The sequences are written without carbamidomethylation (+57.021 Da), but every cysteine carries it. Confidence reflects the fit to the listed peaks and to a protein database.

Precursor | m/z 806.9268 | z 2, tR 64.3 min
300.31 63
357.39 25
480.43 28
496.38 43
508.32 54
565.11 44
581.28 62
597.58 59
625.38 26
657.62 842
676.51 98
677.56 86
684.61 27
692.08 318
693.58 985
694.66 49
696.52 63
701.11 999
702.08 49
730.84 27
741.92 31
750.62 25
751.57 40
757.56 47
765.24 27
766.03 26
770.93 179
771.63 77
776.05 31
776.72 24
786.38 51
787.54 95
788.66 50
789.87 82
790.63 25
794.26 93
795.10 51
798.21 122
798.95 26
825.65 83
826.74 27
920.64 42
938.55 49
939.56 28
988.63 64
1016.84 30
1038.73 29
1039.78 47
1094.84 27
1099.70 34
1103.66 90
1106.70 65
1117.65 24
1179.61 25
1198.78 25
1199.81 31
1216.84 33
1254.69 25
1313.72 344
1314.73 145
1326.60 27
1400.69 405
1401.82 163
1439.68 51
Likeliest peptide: VISPLDYEVTSVYK
Reliability: 99%
Could also be: none found
Mods: none; Theoretical neutral mass: 1611.8396 Da; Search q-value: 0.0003; Organism: Mus musculus; Residues the ladder does not order: V9-T10, S11-K14
What each peak is:
496.38 y4
696.52 y6
825.65 y7
1103.66 y9
1216.84 y10
1313.72 y11
657.62 y11²⁺
1400.69 y12
701.11 y12²⁺
757.56 y13²⁺
300.31 b3
625.38 b6
1117.65 b10
1198.78 y10-H2O
692.08 y12-H2O²⁺
1099.70 b10-H2O
798.21 prec-H2O²⁺
826.74 y7 isotope
1314.73 y11 isotope
1401.82 y12 isotope

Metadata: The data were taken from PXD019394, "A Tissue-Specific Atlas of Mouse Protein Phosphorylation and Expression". The sample under study is from Mus musculus. Sample details: run type: fraction series; material: brain; extract: whole proteome, in-gel tryptic digest; fraction: 1. Proteolysis: trypsin. Mass spectrometer: LTQ Orbitrap. Fragmentation method: CID. Fragment m/z values are accurate only to about 0.5.